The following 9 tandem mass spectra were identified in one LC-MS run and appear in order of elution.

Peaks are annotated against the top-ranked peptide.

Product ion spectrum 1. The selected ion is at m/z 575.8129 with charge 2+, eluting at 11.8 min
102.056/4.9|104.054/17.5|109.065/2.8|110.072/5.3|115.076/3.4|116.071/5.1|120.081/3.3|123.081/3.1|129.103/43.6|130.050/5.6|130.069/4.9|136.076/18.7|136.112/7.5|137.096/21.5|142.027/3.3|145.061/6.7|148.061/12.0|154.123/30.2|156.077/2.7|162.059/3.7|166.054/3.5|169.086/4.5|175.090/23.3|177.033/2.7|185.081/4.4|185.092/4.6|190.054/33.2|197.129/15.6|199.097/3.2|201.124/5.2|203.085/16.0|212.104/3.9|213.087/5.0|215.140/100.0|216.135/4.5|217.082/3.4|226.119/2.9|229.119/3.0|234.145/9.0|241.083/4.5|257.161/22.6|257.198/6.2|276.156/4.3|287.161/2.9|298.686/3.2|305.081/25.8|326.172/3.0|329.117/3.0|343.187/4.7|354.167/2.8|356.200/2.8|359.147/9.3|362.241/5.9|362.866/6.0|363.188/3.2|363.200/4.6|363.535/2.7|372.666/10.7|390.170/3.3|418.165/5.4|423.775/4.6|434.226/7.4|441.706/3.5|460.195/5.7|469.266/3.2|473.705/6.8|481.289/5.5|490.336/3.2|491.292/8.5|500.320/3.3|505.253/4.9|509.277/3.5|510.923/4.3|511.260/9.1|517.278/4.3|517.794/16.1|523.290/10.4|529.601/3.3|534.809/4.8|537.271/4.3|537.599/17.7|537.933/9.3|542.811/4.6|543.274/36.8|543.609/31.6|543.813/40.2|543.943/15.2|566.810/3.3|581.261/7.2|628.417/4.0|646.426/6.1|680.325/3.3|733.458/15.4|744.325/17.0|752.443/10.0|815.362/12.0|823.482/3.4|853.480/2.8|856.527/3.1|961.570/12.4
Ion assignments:
234.145: y2
362.241: y3
490.336: y4
646.426: y6
733.458: y7
423.775: y8++
961.570: y9
481.289: y9++
190.054: b1
305.081: b2
418.165: b3
523.290: b9++
216.135: y2-H2O
628.417: y6-H2O
241.083: b2-CH4SO
354.167: b3-CH4SO
853.480: b8-CH4SO
162.059: a1
390.170: a3
543.813: parent-CH4SO++
566.810: parent-H2O++
104.054: imm. M
Candidate: (ac)-M(ox)DLSGVKKKS, 0.99

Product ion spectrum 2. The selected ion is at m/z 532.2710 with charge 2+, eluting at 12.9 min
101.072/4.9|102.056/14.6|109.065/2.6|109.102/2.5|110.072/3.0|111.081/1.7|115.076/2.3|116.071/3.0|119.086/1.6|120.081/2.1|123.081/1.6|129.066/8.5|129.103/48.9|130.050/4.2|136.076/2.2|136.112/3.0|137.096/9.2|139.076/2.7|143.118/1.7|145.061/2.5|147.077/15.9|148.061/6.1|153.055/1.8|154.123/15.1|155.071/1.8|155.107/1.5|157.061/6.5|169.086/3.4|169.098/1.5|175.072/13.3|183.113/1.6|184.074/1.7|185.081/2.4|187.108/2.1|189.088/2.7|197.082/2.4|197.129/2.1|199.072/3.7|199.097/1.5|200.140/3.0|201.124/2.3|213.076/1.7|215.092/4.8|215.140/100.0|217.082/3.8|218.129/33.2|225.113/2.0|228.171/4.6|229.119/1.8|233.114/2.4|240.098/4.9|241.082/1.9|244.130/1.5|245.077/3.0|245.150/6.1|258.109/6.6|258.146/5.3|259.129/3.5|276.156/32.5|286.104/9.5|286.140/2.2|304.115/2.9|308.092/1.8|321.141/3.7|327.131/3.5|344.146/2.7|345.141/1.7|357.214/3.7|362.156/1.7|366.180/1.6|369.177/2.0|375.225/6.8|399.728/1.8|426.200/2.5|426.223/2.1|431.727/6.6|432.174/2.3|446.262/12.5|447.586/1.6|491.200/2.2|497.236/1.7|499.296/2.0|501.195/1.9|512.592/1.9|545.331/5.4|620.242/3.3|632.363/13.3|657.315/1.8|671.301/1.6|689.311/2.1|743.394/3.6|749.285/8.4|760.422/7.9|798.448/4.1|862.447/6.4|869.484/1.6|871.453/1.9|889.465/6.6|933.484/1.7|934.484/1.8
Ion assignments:
148.061: y1
276.156: y2
375.225: y3
446.262: y4
545.331: y5
632.363: y6
760.422: y7
889.465: y8
175.072: b2
304.115: b3
432.174: b4
689.311: b7
130.050: y1-H2O
258.146: y2-H2O
259.129: y2-NH3
357.214: y3-H2O
743.394: y7-NH3
871.453: y8-H2O
157.061: b2-H2O
286.104: b3-H2O
501.195: b5-H2O
671.301: b7-H2O
147.077: a2
327.131: internal-SEQ-H2O
345.141: internal-SEQ
101.072: imm. Q
102.056: imm. E
Candidate: SSEQSVAVKE, 0.99

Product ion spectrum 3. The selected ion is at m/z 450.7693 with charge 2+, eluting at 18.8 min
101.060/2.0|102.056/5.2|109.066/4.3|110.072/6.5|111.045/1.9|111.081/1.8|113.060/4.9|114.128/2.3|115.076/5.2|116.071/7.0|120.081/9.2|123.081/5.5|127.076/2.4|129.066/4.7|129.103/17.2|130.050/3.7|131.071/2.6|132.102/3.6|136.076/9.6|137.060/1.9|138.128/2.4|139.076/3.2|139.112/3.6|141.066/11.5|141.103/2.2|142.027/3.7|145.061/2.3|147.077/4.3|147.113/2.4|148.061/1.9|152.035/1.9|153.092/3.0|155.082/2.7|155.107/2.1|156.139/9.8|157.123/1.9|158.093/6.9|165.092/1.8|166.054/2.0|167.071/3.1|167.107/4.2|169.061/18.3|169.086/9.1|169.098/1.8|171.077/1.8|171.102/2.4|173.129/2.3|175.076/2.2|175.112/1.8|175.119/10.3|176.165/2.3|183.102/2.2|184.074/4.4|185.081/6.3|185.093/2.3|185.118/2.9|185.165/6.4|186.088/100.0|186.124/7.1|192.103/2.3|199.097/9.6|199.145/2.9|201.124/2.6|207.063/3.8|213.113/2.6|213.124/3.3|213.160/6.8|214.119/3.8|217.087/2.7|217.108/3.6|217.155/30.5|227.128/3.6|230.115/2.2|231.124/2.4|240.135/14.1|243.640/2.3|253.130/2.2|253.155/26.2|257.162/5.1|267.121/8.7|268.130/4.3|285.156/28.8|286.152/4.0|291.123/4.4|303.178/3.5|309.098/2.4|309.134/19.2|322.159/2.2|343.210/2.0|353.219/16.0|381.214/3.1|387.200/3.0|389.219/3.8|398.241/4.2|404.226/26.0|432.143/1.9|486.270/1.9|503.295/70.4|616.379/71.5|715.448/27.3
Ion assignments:
175.119: y1
303.178: y2
404.226: y3
503.295: y4
616.379: y5
715.448: y6
186.088: b2
285.156: b3
398.241: b4
286.152: y2-NH3
387.200: y3-NH3
486.270: y4-NH3
243.640: y4-NH3++
169.061: b2-NH3
268.130: b3-NH3
381.214: b4-NH3
158.093: a2
257.162: a3
173.129: internal-VT-CO
185.165: internal-VL-CO
186.124: internal-NV-CO
201.124: internal-VT
213.160: internal-VL
214.119: internal-NV
230.115: internal-TQ
Candidate: ANVLVTQR, 0.99

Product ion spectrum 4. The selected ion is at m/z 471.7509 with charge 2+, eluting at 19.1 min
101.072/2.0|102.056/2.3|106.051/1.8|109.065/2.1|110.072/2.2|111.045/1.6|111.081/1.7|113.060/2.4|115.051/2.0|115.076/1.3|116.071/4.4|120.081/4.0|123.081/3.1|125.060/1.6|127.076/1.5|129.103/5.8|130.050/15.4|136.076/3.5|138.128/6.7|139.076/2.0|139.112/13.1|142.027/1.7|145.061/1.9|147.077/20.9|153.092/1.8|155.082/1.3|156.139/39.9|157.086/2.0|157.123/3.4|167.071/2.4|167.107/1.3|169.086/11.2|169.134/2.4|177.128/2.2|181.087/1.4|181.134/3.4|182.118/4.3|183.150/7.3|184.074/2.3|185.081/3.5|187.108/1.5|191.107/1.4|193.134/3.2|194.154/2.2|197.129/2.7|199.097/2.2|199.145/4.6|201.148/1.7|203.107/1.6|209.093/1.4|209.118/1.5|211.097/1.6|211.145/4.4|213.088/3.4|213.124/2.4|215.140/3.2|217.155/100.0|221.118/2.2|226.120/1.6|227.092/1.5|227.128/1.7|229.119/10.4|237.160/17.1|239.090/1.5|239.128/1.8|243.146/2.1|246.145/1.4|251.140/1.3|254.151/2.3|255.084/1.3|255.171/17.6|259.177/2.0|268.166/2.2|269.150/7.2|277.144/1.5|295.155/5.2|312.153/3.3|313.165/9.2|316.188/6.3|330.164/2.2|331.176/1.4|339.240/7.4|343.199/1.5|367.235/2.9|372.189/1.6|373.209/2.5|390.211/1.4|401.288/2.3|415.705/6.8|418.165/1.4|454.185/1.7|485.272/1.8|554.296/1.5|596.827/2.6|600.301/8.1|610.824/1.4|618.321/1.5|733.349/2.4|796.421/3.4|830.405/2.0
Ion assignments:
147.077: y1
246.145: y2
343.199: y3
243.146: b2
372.189: b3
485.272: b4
600.301: b5
796.421: b7
130.050: y1-NH3
229.119: y2-NH3
226.120: b2-NH3
101.072: imm. Q
102.056: imm. E
Candidate: NKELDPVQ, 0.90

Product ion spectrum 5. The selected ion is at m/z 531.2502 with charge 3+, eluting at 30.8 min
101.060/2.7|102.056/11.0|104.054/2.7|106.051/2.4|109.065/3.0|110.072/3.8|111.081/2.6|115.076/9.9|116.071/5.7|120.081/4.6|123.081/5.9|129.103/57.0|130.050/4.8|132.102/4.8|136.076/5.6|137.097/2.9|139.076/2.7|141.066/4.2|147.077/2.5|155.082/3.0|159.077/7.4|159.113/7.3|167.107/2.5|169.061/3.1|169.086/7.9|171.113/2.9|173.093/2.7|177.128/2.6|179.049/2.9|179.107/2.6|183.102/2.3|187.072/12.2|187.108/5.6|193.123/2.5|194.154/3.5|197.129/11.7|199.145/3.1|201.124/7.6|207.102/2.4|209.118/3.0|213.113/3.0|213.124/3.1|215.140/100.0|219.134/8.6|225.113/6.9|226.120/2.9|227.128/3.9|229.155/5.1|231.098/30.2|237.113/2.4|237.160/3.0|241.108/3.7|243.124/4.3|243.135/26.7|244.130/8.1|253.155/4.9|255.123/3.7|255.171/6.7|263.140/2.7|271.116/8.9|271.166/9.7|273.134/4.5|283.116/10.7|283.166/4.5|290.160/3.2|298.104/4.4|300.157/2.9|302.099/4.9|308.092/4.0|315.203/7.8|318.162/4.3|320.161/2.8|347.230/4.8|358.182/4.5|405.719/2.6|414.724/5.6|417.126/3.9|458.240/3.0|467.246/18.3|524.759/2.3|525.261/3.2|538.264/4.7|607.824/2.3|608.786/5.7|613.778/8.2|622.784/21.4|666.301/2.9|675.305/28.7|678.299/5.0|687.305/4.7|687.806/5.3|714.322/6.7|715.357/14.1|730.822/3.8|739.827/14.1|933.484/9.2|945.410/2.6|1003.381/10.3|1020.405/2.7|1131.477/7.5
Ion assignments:
106.051: y1
219.134: y2
347.230: y3
933.484: y8
467.246: y8++
524.759: y9++
675.305: y12++
739.827: y13++
243.135: b2
300.157: b3
687.305: b12++
201.124: y2-H2O
458.240: y8-H2O++
666.301: y12-H2O++
730.822: y13-H2O++
678.299: b12-H2O++
215.140: a2
302.099: internal-GED
417.126: internal-GEDD
715.357: internal-PDRSMK
102.056: imm. E
104.054: imm. M
687.806: b12++ 13C
Candidate: LEGEDDPDRSMKLS, 0.99

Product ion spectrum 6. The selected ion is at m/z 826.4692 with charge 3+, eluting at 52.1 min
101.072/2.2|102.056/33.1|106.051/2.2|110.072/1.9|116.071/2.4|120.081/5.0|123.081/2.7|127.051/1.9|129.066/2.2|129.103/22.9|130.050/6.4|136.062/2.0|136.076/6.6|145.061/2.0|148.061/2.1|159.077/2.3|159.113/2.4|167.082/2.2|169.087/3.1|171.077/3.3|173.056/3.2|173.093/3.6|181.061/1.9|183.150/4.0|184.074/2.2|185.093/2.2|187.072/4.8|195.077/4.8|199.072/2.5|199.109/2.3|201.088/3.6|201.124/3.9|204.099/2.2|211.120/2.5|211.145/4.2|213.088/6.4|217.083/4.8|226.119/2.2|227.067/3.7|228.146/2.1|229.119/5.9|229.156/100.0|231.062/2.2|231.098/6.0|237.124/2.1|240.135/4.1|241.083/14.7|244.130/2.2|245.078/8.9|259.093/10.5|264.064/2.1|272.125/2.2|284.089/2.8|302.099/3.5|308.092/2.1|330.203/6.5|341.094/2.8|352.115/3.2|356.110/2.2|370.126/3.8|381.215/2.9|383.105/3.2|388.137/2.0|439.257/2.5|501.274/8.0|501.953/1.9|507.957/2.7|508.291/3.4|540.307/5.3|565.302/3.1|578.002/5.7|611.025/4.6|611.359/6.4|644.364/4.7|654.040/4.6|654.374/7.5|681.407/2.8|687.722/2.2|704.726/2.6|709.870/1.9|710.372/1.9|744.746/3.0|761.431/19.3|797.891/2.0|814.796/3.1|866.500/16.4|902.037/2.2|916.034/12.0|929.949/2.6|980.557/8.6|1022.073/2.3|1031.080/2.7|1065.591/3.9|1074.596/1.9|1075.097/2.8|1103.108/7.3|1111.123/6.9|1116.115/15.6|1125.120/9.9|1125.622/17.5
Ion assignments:
229.156: y2
330.203: y3
1125.622: y22++
228.146: b2
681.407: b6
611.359: b11++
761.431: b15++
866.500: b17++
916.034: b18++
980.557: b19++
1031.080: b20++
1074.596: b21++
1125.120: b22++
211.145: y2-H2O
211.120: b2-NH3
1022.073: b20-H2O++
1065.591: b21-H2O++
1116.115: b22-H2O++
439.257: internal-PLVE
540.307: internal-PLVET
102.056: imm. E
1075.097: b21++ 13C
Candidate: ARPVKEPRSLSAASAPLVETSTPL, 0.90

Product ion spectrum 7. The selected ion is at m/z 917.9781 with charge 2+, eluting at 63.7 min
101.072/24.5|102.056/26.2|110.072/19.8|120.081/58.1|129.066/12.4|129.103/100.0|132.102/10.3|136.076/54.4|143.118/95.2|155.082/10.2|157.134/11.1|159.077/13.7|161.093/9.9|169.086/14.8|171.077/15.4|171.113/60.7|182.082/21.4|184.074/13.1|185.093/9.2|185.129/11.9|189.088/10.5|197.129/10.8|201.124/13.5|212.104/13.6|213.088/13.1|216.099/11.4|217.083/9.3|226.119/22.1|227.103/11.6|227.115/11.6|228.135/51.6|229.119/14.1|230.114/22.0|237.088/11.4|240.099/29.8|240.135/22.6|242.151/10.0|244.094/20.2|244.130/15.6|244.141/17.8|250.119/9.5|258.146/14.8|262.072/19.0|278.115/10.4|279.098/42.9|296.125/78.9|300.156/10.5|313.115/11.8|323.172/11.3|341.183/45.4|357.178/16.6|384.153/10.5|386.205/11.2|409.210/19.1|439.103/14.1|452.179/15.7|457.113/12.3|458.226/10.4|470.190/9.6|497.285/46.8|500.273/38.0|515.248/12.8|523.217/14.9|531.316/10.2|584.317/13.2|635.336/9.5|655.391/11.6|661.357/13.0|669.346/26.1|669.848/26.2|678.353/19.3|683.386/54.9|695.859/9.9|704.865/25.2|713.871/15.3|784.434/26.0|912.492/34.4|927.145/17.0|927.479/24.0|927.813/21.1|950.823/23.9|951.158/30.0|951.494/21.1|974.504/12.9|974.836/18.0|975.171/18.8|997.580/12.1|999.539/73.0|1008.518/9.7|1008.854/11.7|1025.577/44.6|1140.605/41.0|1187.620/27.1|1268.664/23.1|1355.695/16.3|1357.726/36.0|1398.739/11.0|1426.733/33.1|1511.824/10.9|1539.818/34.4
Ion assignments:
182.082: y1
296.125: y2
409.210: y3
244.141: b2
497.285: b5
584.317: b6
683.386: b7
784.434: b8
912.492: b9
1025.577: b10
1140.605: b11
1268.664: b12
1355.695: b13
678.353: b13++
1426.733: b14
713.871: b14++
1539.818: b15
278.115: y2-H2O
279.098: y2-NH3
227.115: b2-NH3
669.346: b13-H2O++
704.865: b14-H2O++
655.391: a7
997.580: a10
1398.739: a14
1511.824: a15
341.183: internal-GPVS
357.178: internal-QLD
386.205: internal-SALN
458.226: internal-TQLD
101.072: imm. Q
136.076: imm. Y
669.848: b13-H2O++ 13C
Candidate: SRGPVSVTQLDQSALNY, 0.99

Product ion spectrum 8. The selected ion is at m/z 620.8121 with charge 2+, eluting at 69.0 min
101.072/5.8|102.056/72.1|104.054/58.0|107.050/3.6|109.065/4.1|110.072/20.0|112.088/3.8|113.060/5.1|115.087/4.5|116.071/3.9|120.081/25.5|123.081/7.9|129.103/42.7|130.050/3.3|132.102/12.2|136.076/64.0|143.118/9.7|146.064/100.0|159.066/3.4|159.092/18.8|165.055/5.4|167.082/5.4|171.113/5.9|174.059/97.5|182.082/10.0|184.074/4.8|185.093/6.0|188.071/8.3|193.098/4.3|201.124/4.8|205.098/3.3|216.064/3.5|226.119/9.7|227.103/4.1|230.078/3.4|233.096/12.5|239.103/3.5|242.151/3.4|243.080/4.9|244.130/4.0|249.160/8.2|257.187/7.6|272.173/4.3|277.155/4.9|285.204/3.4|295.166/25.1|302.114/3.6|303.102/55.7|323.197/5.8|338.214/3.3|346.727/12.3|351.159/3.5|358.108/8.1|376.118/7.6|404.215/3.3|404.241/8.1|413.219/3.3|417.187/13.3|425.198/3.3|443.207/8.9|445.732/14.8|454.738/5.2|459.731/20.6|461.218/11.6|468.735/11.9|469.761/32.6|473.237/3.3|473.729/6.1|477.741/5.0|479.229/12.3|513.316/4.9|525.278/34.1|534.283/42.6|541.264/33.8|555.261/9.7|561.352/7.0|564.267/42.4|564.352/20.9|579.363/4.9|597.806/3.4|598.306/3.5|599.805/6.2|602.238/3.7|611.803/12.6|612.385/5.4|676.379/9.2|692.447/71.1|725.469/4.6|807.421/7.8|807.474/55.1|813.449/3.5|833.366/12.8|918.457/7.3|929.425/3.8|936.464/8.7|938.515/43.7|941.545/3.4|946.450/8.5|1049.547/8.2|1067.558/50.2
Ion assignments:
132.102: y1
295.166: y2
564.352: y4
692.447: y5
346.727: y5++
807.474: y6
404.241: y6++
938.515: y7
469.761: y7++
1067.558: y8
534.283: y8++
174.059: b1
303.102: b2
833.366: b6
417.187: b6++
946.450: b7
473.729: b7++
555.261: b8++
277.155: y2-H2O
338.214: y5-NH3++
1049.547: y8-H2O
525.278: y8-H2O++
929.425: b7-NH3
146.064: a1
918.457: a7
611.803: parent-H2O++
244.130: internal-DK
285.204: internal-KR
358.108: internal-EMD-H2O
376.118: internal-EMD
513.316: internal-DKRI
561.352: internal-KRIY
102.056: imm. E
104.054: imm. M
112.088: imm. R-NH3
136.076: imm. Y
Candidate: (ac)-MEMDKRIYL, 0.99

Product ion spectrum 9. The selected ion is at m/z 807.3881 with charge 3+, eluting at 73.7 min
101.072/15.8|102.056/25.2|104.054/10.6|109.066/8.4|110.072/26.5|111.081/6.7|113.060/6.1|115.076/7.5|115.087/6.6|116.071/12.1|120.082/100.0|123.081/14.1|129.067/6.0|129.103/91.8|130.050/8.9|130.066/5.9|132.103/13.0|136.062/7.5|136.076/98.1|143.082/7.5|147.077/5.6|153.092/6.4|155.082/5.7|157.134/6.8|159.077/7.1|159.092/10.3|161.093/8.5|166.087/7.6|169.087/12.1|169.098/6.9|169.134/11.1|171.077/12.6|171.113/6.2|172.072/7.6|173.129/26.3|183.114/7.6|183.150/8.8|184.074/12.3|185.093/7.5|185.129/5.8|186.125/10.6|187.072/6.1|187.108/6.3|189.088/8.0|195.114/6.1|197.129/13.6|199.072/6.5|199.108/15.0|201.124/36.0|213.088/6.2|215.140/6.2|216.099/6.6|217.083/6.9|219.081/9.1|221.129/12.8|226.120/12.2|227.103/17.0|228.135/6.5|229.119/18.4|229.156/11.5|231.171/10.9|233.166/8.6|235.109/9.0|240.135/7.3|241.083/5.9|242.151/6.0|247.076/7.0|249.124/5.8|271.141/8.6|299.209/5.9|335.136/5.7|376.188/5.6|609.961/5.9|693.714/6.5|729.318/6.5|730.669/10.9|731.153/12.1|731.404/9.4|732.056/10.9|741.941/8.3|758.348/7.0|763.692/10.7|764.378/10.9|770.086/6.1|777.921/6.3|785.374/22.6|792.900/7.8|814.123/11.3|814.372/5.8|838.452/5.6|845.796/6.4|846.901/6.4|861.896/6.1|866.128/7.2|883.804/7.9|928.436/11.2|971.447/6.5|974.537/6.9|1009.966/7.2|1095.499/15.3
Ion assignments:
132.103: y1
231.171: y2
185.093: b2
729.318: b7
971.447: b9
846.901: b15++
928.436: b16++
1009.966: b17++
1095.499: b19++
101.072: imm. Q
102.056: imm. E
110.072: imm. H
136.076: imm. Y
Candidate: (ac)-AASRDADEIHKDVQNYYGNVL, 0.90

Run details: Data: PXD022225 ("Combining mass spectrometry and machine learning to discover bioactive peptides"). Species: Mus musculus. Recorded for this sample: material: brain; strain: C57BL/KS; genotype: Lepr db/+; health: lean control; time: age 15 weeks. The spectra come from peptides that were not subjected to protease digestion. Fragmented using HCD.